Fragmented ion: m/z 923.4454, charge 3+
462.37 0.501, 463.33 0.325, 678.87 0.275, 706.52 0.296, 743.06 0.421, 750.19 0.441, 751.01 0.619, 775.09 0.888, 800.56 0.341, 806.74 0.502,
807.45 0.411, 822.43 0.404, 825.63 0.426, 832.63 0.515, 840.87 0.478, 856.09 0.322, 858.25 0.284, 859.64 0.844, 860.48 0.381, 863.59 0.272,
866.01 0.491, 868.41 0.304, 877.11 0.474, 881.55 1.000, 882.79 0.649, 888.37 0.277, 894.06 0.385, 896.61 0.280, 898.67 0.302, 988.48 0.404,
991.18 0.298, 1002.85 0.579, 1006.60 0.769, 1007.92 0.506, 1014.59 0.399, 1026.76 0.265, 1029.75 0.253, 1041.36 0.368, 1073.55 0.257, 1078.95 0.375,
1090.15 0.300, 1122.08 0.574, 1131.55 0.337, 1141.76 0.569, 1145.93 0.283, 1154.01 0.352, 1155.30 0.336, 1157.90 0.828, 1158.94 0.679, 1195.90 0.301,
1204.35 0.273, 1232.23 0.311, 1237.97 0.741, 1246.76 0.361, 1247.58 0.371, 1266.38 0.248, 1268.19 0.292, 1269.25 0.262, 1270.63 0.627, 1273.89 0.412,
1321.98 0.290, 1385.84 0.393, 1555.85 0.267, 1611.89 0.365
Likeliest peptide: YIEGKLKPDIPEDTYMSFYPM[+15.9949]SK (55%); else YIEGKLKPDIPEDTYM[+15.9949]SFYPMSK (45%)
Localization is not certain.
Observed mass: 2767.314 Da
Marked peaks (top candidate): [(1157.90, "b10"), (1006.60, "y8"), (1158.94, "b10 isotope"), (1270.63, "y10"), (832.63, "b7"), (806.74, "y13^2"), (462.37, "b12^3"), (750.19, "b13^2"), (1385.84, "y11"), (1611.89, "y13"), (1246.76, "y21^2"), (1154.01, "y19^2"), (800.56, "b14^2"), (991.18, "b17^2"), (1268.19, "b21^2"), (1145.93, "b19^2"), (1026.76, "b9-H2O")]

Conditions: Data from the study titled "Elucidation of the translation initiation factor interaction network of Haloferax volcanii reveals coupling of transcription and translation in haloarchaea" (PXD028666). This sample is of Haloferax volcanii origin. Experimental condition: material: cytoplasmic extract, nickel affinity eluate; extract: His6-tag co-affinity isolation, tryptic digest. Enzymatic digestion was performed using trypsin. Peptides were fragmented with CID and the spectra were recorded on LTQ Orbitrap Velos. Fragment masses are of low resolution, good to about 0.5 m/z.